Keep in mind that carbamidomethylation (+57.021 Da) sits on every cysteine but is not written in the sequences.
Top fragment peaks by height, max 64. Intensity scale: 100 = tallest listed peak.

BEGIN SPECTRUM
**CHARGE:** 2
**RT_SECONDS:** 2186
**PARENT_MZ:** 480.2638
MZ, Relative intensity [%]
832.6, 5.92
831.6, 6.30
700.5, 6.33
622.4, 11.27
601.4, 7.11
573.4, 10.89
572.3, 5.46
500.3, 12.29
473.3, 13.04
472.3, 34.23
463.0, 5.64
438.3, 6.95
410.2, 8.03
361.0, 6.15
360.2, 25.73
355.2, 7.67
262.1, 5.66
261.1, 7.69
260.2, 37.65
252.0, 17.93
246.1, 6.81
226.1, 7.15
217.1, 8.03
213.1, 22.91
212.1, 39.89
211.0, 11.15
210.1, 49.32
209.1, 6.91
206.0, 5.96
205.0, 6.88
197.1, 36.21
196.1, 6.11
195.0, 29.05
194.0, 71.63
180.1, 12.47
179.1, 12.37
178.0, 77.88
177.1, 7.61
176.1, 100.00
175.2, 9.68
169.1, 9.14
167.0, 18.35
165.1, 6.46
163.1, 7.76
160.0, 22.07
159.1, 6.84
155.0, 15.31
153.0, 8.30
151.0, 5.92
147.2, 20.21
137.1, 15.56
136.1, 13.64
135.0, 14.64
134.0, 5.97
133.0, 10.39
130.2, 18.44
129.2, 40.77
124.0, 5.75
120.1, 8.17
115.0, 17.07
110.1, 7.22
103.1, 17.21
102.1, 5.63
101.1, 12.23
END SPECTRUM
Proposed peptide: KPFPDDLK - weak, 55%; or KPFDPDLK - very weak, 5%; or anything else - weak, 40%
Fragment matches, taking the likeliest candidate: 129.2 (y1-H2O); 260.2 (y2); 147.2 (y1); 101.1 (a1); 120.1 (immonium F); 355.2 (b3-H2O); 226.1 (b2); 209.1 (b2-NH3); 700.5 (b6)

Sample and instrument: Digestion: trypsin. The method of fragmentation was HCD. Fragment tolerance: 0.5 m/z.